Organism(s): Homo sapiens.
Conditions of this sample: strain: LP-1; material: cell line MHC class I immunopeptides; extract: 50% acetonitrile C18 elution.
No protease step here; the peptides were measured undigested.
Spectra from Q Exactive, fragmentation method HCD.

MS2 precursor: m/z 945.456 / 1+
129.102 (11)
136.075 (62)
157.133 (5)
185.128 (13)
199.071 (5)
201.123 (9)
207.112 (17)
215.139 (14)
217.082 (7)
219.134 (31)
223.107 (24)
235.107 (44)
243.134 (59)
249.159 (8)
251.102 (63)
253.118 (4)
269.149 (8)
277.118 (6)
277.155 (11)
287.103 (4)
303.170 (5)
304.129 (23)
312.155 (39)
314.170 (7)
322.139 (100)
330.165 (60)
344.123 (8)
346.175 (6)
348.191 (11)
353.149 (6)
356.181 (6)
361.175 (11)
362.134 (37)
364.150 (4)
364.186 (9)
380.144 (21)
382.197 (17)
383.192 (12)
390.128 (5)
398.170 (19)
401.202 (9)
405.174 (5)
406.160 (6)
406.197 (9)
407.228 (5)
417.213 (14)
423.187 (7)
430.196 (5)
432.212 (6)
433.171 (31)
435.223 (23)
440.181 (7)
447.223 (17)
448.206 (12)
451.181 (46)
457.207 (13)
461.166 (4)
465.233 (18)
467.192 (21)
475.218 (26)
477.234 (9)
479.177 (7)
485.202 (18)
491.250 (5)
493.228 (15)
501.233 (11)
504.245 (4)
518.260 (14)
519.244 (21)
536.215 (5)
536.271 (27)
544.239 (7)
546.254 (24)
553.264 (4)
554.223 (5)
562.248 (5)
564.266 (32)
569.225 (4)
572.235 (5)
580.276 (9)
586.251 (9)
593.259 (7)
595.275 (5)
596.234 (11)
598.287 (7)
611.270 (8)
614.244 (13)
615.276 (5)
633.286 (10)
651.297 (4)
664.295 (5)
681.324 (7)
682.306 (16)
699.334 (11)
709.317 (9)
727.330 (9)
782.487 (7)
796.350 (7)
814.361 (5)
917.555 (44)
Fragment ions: 219.13 = y2 +SL; 382.20 = y3 +Y; 243.13 = b2 +LE; 330.17 = b3 +S; 493.23 = b4 +Y; 564.27 = b5 +A; 727.33 = b6 +Y; 814.36 = b7 +S; 201.12 = y2-H2O; 364.19 = y3-H2O; 435.22 = y4-H2O; 598.29 = y5-H2O; 475.22 = b4-H2O; 546.25 = b5-H2O; 709.32 = b6-H2O; 796.35 = b7-H2O; 215.14 = a2; 465.23 = a4; 536.27 = a5; 699.33 = a6; 304.13 = int(SYA-H2O); 322.14 = int(SYA); 362.13 = int(ESY-H2O); 380.14 = int(ESY); 398.17 = int(YAY); 451.18 = int(ESYA); 485.20 = int(SYAY); 136.08 = immonium Y
Candidates, best first:
  LESYAYSL - confident, 99%
PTMs: none; Chemical formula: C44H64N8O15; Intensity explained: 48%; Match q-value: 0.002; Source protein: Endoplasmic reticulum chaperone BiP (HSPA5, P11021); Protein positions: 565-572; Neutral mass: 944.449 Da; Residues the ladder does not order: L1-E2